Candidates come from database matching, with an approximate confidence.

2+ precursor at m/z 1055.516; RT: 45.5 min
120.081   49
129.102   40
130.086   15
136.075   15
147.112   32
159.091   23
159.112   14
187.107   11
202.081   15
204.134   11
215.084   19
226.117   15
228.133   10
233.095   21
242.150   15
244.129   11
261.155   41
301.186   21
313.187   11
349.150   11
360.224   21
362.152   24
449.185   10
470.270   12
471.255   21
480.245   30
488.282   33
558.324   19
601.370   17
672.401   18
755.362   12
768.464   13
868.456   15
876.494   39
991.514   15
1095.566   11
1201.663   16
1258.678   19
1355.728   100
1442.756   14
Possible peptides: {"MTFSNSSPGPLN(deam)GFAIQVNK": 0.99}
Elemental formula: C93H144N24O30S | Precursor neutral mass: 2109.017 Da | Residues whose order the peaks leave open: M1-T2, F3-S6, P10-L11, G13-F14
What each peak is:
  1355.728 y13
  120.081 imm. F
  261.155 y2
  129.102 y1-H2O
  876.494 y8
  488.282 y4
  147.112 y1
  480.245 int. PGPLN(deam)
  362.152 b3-H2O
  360.224 y3
  471.255 y4-NH3
  233.095 b2
  215.084 b2-H2O
  1258.678 y12
  672.401 y6
  601.370 y5
  1201.663 y11
  242.150 int. IQ
  202.081 int. SN
  130.086 y1-NH3
  991.514 y9
  1442.756 y14
  470.270 y4-H2O
  349.150 int. FSN
  313.187 int. AIQ
  244.129 y2-NH3
  449.185 b4-H2O
  228.133 int. QV

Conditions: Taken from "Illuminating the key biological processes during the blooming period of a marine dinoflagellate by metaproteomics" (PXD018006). The sample comes from Prorocentrum donghaiense. Sample details: material: cells (field phytoplankton); setting: coastal sea, dinoflagellate bloom area; extract: tryptic peptides, high-pH reversed-phase fraction. The peptides come from proteins digested with trypsin. Instrument used: Q Exactive HF. Fragmentation used: HCD.